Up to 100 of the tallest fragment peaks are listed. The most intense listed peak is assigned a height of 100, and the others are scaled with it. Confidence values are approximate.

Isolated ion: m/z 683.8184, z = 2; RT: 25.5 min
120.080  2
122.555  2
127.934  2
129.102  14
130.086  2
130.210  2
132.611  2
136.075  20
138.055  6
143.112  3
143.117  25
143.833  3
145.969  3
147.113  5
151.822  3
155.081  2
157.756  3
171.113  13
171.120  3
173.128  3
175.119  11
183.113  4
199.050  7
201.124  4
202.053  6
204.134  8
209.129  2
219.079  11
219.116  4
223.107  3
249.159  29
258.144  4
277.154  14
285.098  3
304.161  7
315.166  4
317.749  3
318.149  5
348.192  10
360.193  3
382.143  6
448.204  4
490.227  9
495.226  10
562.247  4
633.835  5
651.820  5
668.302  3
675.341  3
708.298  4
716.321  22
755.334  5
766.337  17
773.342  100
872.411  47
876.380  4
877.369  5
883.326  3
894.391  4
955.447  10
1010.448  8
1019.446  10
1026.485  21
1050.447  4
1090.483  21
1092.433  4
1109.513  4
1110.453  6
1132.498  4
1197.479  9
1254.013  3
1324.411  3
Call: LYAM[+15.9949]VGPEGEER [confident]
Chemical formula: C58H91N15O21S
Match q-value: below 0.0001
Source protein: Activator of Hsp90 ATPase 1 family protein (Fjoh_2148, A5FHZ2)
Organism: Flavobacterium johnsoniae
Observed mass: 1365.622 Da
Stretches of unproven order: L1-Y2, P7-E8, G9-E10
Peak identities: y1 +R (175.119), y2 +E (304.161), y4 +GE (490.227), y6 +PE (716.321), y7 +G (773.342), y8 +V (872.411), y9 +M[+15.9949] (1019.446), y10 +A (1090.483), b2 +LY (277.154), b3 +A (348.192), b4 +M[+15.9949] (495.226), y7-H2O (755.334), y9-CH4SO (955.447), y10-CH4SO (1026.485), a2 (249.159), parent-CH4SO^2 (651.820), int. GP (155.081), int. AM[+15.9949] (219.079), int. AM[+15.9949]V (318.149), int. YAM[+15.9949] (382.143), immonium Y (136.075)

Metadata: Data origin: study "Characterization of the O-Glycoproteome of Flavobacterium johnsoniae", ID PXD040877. The biological material was derived from Flavobacterium johnsoniae UW101. Digest: trypsin. Mass spectrometer used: Orbitrap Fusion Lumos.